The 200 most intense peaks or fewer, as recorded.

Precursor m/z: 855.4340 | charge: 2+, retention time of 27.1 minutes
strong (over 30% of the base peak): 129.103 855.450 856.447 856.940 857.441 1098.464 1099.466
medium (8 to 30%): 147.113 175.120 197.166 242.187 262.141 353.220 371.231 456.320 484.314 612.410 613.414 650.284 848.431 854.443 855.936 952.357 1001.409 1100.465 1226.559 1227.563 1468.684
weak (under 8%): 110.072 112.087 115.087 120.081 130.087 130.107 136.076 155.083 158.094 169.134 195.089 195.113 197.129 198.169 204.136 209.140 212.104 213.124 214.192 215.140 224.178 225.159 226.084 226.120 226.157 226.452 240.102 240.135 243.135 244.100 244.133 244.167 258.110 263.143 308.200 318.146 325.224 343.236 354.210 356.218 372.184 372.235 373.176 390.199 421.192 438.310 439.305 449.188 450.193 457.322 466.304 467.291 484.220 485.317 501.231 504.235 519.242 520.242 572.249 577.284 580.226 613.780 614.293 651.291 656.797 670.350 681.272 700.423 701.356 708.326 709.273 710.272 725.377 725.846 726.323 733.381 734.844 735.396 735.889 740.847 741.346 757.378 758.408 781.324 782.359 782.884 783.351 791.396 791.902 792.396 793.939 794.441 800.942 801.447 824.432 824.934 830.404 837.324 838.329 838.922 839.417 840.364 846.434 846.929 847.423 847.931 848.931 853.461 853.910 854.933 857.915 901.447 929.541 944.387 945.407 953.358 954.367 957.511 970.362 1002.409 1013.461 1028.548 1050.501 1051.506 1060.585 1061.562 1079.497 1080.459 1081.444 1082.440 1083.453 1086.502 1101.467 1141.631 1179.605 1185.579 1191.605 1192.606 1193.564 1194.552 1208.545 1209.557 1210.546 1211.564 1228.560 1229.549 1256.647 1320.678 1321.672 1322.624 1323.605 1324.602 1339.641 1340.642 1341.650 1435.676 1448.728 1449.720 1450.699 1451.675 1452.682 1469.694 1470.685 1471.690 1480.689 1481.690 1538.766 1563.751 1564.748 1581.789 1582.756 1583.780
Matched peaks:
y9 1098.464
y1-H2O 129.103
y9+i 1099.466
y9+2i 1100.465
b5 612.410
b4 484.314
y10 1226.559
b3 371.231
a4 456.320
b2 242.187
y1 147.113
y2 262.141
y10+i 1227.563
b3-H2O 353.220
y5 650.284
y8 1001.409
b5+i 613.414
y12 1468.684
y11 1339.641
y9-NH3 1081.444
y4 519.242
y9-H2O 1080.459
int(IE) 243.135
y6 781.324
y9+3i 1101.467
int(PGYMME) 709.273
y3-NH3 373.176
y12+i 1469.694
imm Y 136.076
y3 390.199
y1-H2O+i 130.107
a2 214.192
y11+i 1340.642
y1-NH3 130.087
b4+i 485.317
parent-NH3^2 846.929
y13^2 791.396
int(PGYM) 449.188
y10+2i 1228.560
parent-NH3^2+i 847.423
int(PGY) 318.146
int(IE-CO) 215.140
b11 1320.678
b2-H2O 224.178
y4-H2O 501.231
y8+i 1002.409
a4+i 457.322
y5+i 651.291
y11-NH3 1322.624
parent-NH3^2+2i 847.931
y9-NH3+i 1082.440
y10^2 613.780
b11+i 1321.672
b2-NH3 225.159
y12+2i 1470.685
y7 944.387
y13^2+2i 792.396
y13^2+i 791.902
int(PGYMM) 580.226
parent-H2O^2 846.434
y12-H2O^2 725.846
int(PGYMME)+i 710.272
y11+2i 1341.650
int(IEL) 356.218
y10-H2O 1208.545
a3 343.236
b9 1060.585
b12 1448.728
b4-H2O 466.304
y12^2 734.844
int(KP) 226.157
b4-NH3 467.291
b8 929.541
b3+i 372.235
y4+i 520.242
y12+3i 1471.690
int(EQ) 258.110
b13+i 1564.748
int(PG) 155.083
b13 1563.751
y9-NH3+2i 1083.453
b12+i 1449.720
int(PGYM)+i 450.193
y2+i 263.143
Best candidate: KIELKPGYMMEQDK - very high, 99%
Monoisotopic mass: 1708.8528 Da; Precursor mass error: +0.4 ppm; Share of listed intensity explained: 56%; Precursor neutral mass: 1708.853 Da; Order not shown by the fragments: none

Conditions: Proteolysis was carried out with trypsin. Fragmented using HCD.